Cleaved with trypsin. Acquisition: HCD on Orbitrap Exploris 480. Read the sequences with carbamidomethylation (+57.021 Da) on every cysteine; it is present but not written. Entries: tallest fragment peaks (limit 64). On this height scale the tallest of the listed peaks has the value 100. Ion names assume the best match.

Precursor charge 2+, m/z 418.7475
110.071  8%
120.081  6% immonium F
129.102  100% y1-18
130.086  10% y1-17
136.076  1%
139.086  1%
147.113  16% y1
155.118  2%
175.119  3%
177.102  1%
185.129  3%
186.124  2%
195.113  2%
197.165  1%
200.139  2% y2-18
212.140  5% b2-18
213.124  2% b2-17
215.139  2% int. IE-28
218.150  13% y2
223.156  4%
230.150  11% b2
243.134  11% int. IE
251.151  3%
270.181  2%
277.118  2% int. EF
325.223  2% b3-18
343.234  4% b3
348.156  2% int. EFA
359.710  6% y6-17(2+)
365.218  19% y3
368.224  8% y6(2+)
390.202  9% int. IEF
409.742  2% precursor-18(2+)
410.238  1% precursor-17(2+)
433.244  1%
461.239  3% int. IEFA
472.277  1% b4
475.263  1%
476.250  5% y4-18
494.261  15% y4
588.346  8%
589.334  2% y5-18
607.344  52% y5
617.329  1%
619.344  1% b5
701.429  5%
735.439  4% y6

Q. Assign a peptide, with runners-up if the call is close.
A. TKIEFAK
Estimated probability: 0.99
Competing matches: n/a

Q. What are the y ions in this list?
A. y1, y2, y3, y4, y5 and y6.

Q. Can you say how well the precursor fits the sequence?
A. The theoretical m/z is 418.7475, which gives an error of +0.1 ppm.